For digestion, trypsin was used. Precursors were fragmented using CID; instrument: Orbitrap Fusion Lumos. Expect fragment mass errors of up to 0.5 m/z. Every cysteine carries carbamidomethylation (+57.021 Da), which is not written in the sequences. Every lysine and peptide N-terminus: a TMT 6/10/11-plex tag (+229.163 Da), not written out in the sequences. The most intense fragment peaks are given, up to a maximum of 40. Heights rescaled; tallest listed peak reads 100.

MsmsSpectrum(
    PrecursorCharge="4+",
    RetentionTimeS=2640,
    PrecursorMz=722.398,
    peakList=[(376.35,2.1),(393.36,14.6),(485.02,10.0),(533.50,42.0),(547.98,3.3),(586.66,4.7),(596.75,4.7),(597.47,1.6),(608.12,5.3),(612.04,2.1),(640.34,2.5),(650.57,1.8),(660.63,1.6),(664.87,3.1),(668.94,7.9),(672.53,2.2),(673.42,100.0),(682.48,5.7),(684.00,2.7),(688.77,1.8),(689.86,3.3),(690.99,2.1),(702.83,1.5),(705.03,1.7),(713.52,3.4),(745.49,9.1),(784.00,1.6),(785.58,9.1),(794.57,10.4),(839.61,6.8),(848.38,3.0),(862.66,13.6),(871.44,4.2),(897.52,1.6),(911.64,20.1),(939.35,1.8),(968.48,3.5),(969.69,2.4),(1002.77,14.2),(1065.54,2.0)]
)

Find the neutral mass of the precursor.
That works out to 2885.563 Da: (m/z − 1.00728) × 4.

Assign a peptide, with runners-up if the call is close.
EKS(+79.97)PPDQPAVPHPPPSTPIK
Match confidence: 0.99
Could also be: n/a

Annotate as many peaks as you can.
  376.35 y(1)
  393.36 b(3)-H3PO4++
  533.50 y(8)++
  547.98 b(6)-H3PO4++
  596.75 b(6)++
  612.04 b(7)-H3PO4++
  745.49 b(10)-H3PO4++
  785.58 b(10)-H2O++ or b(3)-H3PO4
  794.57 b(10)++
  862.66 b(12)-H3PO4++
  871.44 y(6)
  911.64 b(12)++
  968.48 y(7)
  1002.77 y(17)++

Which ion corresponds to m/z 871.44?
m/z 871.44 = y(6); the last 6 residues (PSTPIK), charge 1+.

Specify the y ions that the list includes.
y1, y6, y7, y8 and y17.

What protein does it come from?
Alpha-adducin (ADD1, P35611), residues 598 to 617.